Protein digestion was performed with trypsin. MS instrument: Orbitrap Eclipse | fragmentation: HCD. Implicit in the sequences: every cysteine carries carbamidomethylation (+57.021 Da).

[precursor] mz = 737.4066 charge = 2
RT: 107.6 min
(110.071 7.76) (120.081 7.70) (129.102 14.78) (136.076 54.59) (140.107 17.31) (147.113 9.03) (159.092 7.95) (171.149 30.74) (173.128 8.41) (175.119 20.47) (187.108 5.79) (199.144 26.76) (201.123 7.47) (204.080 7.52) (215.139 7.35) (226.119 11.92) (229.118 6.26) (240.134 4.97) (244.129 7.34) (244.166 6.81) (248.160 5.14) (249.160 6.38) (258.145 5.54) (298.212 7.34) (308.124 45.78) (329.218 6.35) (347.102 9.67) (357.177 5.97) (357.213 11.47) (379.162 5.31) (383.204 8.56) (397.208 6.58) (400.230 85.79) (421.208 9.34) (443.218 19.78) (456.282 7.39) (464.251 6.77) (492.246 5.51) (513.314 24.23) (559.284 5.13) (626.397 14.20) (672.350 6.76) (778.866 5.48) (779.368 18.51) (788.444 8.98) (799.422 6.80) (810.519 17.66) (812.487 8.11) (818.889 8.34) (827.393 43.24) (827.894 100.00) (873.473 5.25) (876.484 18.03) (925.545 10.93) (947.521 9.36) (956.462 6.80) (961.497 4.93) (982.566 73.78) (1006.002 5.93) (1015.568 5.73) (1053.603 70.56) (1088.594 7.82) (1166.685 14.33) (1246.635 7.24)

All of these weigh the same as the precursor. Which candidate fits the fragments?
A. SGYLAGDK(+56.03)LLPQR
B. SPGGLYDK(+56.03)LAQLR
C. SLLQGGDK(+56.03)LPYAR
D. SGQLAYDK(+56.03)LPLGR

A
The number of matched b and y ions is 13 for A, 1 for B, 2 for C and 2 for D.

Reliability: very likely, 90%
Identified fragments: 136.08 = Imm-Y | 175.12 = y1 | 226.12 = internal PQ | 298.21 = internal K(+56.03)L | 308.12 = b3 | 357.18 = internal GDK(+56.03) | 383.20 = y3-NH3 | 400.23 = y3 | 421.21 = b4 | 464.25 = a5 | 492.25 = b5 | 513.31 = y4 | 626.40 = y5 | 810.52 = y6 | 925.55 = y7 | 961.50 = b9 | 982.57 = y8 | 1053.60 = y9 | 1166.69 = y10